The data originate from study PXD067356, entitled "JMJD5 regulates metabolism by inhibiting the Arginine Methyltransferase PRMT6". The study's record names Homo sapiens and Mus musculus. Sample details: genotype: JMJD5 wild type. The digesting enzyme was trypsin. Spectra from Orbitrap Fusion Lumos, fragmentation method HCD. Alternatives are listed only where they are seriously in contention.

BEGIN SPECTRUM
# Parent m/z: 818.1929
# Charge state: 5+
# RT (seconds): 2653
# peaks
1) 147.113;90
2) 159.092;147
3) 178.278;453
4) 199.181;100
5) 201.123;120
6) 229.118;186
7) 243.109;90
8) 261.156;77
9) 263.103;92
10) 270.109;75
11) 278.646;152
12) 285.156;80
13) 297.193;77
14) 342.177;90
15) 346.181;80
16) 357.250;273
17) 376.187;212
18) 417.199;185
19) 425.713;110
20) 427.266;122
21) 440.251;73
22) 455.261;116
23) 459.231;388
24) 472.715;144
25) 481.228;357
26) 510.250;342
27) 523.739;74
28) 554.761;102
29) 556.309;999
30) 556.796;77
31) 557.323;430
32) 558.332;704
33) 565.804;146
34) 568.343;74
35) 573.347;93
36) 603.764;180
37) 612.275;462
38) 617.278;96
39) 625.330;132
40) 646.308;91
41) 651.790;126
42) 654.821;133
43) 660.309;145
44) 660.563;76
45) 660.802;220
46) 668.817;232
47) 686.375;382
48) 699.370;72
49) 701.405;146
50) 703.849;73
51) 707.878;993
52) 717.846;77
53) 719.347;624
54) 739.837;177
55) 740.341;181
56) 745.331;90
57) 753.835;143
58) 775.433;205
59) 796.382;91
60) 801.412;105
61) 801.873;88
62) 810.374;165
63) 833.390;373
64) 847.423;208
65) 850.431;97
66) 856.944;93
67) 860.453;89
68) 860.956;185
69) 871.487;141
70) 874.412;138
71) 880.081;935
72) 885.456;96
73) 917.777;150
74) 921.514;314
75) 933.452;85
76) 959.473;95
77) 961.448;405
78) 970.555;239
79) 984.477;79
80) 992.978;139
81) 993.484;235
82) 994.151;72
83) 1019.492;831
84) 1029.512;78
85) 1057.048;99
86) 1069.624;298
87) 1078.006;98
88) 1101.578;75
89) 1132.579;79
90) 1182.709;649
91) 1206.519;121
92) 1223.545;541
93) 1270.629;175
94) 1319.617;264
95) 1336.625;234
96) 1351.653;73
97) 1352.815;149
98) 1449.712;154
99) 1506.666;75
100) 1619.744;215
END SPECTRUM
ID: TRGGSPYNQFDIIPGDTLGGHTGPAGDSWLPAKS(ph)PPTNK (0.90)
Modifications: phosphorylation on S34; Molecular formula: C177H269N50O60P; Monoisotopic mass: 4085.9273 Da; Share of listed intensity explained: 50%; Measured neutral mass: 4085.928 Da
Assigned peaks: y_1 at 147.113, imm. W at 159.092, int(DI-CO) at 201.123, int(DI) at 229.118, int(NQ) at 243.109, y_2 at 261.156, int(FD) at 263.103, int(PGD) at 270.109, b_6^2 at 278.646, int(PAK) at 297.193, int(FDI) at 376.187, b_8^2 at 417.199, b_5 at 459.231, b_9-NH3^2 at 472.715, b_9^2 at 481.228, y_9^2 at 510.250, b_10^2 at 554.761, y_5 at 556.309, b_11-NH3^2 at 603.764, b_11^2 at 612.275, y_6-H3PO4 at 625.330, b_12-NH3^2 at 660.309, b_12^2 at 668.817, b_7 at 719.347, b_8 at 833.390, y_26^3 at 880.081, y_27^3 at 917.777, y_9-H3PO4 at 921.514, a_9 at 933.452, b_9 at 961.448, y_9 at 1019.492, y_21^2 at 1078.006, y_10 at 1132.579, b_11-NH3 at 1206.519, b_11 at 1223.545, y_26-H3PO4^2 at 1270.629, y_26^2 at 1319.617, b_12 at 1336.625, b_13 at 1449.712